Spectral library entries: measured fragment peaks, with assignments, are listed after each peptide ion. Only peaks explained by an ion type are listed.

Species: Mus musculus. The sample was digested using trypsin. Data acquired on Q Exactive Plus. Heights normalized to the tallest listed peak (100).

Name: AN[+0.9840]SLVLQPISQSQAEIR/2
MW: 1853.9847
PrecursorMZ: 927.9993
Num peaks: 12
175.1185 15 y_1+
387.1859 3 b_4+
458.2610 4 a_5+
468.2413 6 b_5-H2O+
486.2575 4 b_5+
703.3718 4 y_6+
824.4560 4 b_8+
918.4542 8 y_8+
1128.5983 100 y_10+
1256.6536 28 y_11+
1369.7415 35 y_12+
1468.7971 5 y_13+
Estimated probability: 95%